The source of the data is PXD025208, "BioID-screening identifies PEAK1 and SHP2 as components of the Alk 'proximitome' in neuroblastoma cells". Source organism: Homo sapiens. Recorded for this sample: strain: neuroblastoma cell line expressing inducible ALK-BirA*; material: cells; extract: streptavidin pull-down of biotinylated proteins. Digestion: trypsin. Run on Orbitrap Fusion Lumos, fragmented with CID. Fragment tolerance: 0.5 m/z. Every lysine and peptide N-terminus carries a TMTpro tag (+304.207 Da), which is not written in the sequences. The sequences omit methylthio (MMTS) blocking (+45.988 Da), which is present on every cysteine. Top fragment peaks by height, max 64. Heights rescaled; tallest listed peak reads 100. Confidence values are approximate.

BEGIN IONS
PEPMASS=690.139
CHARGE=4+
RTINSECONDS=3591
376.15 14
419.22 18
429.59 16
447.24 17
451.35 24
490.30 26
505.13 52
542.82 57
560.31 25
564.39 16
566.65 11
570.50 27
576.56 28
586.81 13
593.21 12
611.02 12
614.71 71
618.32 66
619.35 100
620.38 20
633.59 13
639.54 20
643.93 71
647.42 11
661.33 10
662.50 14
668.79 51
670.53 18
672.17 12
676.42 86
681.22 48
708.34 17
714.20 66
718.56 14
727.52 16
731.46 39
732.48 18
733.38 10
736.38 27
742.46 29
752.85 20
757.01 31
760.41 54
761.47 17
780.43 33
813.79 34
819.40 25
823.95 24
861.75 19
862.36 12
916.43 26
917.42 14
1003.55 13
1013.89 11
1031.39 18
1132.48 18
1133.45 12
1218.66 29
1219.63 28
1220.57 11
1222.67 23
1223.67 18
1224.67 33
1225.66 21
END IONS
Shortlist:
1. KIHNANPELTDGQIQAMLR, probability 99%
Bonds covered: 8 of 18; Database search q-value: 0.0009; Source protein: Acetyl-CoA carboxylase 1 (ACACA, Q13085); Residues: 2231-2249; Precursor neutral mass: 2756.527 Da
Peak annotations: [(676.42, "b13+++"), (643.93, "b6++"), (618.32, "y5"), (714.20, "b14+++"), (542.82, "b9+++"), (731.46, "y6"), (813.79, "b9++"), (757.01, "b8++ or b15+++"), (576.56, "b10+++"), (736.38, "y13++"), (916.43, "y8"), (490.30, "y4"), (419.22, "y3"), (1031.39, "y9"), (732.48, "y6 M+1"), (1132.48, "y10"), (917.42, "y8 M+1"), (1133.45, "y10 M+1"), (566.65, "y10++")]